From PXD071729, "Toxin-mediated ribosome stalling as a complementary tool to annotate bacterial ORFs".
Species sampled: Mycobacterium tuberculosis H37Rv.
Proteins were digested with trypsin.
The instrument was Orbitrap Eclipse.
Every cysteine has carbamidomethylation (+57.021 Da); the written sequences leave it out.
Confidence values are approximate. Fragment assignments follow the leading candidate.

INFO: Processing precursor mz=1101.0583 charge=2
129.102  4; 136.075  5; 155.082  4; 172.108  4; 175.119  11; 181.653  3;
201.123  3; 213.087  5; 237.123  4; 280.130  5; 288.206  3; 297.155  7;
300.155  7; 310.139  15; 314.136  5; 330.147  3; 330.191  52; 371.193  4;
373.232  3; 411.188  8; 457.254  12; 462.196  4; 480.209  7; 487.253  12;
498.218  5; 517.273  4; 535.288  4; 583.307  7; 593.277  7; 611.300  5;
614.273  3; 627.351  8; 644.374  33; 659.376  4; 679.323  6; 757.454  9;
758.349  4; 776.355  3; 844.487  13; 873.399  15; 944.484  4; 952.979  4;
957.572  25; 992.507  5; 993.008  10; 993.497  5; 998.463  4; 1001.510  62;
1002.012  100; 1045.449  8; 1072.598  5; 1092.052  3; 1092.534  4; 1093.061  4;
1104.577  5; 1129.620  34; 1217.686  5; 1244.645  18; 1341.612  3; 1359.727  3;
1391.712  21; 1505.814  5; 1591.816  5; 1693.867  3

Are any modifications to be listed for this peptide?
The answer is no.

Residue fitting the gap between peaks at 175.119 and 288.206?
For a gap of 113.087, the match is leucine or isoleucine (L/I), with residue mass 113.084.

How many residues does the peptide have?
21 amino acid residues.

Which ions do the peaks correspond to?
175.119 y(1), 288.206 y(2), 644.374 y(6), 757.454 y(7), 844.487 y(8), 957.572 y(9), 1072.598 y(10), 1129.620 y(11), 1244.645 y(12), 1391.712 y(13), 1591.816 y(15), 952.979 y(18)^2+, 1001.510 y(19)^2+, 297.155 b(3), 627.351 y(6)-NH3, 992.507 y(19)-H2O^2+, 280.130 b(3)-NH3, 172.108 a(2), 1092.052 parent-H2O^2+, 1092.534 parent-NH3^2+, 201.123 int. SL, 213.087 int. PD, 310.139 int. PPD, 314.136 int. PDT, 411.188 int. PPDT, 498.218 int. PPDTS, 611.300 int. PPDTSL, 993.008 y(19)-H2O^2+ isotope, 1002.012 y(19)^2+ isotope

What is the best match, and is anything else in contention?
QAPPDTSLFDGDLSLPSATLR, probability 99%

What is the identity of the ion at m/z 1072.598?
The peak at m/z 1072.598 comes from y(10), that is, the last 10 residues (DLSLPSATLR), charge 1+.

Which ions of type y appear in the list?
y1, y2, y6, y7, y8, y9, y10, y11, y12, y13, y15, y18 and y19.